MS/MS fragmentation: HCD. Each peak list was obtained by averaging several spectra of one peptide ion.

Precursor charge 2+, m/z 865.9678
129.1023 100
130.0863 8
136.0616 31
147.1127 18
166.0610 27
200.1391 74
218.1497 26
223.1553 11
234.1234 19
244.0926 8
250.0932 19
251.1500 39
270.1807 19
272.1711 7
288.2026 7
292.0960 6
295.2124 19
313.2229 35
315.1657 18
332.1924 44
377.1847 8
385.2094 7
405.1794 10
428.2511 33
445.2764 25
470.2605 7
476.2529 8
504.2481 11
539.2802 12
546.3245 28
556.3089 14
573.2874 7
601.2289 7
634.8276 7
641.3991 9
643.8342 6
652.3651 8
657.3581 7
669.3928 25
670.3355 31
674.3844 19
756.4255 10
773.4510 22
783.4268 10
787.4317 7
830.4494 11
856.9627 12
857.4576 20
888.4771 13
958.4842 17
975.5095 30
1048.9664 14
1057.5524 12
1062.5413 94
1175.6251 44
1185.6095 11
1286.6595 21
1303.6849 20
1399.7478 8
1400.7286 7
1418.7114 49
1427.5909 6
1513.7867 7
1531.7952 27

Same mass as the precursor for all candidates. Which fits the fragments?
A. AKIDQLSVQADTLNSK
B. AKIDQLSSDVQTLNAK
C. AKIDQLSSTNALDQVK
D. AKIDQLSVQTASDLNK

Select B (AKIDQLSSDVQTLNAK). Looking at matched b and y ions, we get 15 for A, 28 for B, 17 for C and 15 for D.

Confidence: near certain, 99%
Peak assignments: y1 (147.1127), y2 (218.1497), y3 (332.1924), y4 (445.2764), y5 (546.3245), y6 (674.3844), y7 (773.4510), y8 (888.4771), y9 (975.5095), y10 (1062.5413), y11 (1175.6251), y12 (1303.6849), y13 (1418.7114), y14 (1531.7952), y15++ (830.4494), b2 (200.1391), b3 (313.2229), b4 (428.2511), b5 (556.3089), b6 (669.3928), b7 (756.4255), b9 (958.4842), b10 (1057.5524), b11 (1185.6095), b12 (1286.6595), b12++ (643.8342), b13 (1399.7478), b14 (1513.7867), y1-H2O (129.1023), y1-NH3 (130.0863), y3-NH3 (315.1657), y6-NH3 (657.3581), b3-H2O (295.2124), b5-NH3 (539.2802), b12-H2O++ (634.8276), a6 (641.3991), prec-H2O++ (856.9627), prec-NH3++ (857.4576), int. DQ (244.0926), int. IDQL (470.2605), b13 isotope (1400.7286)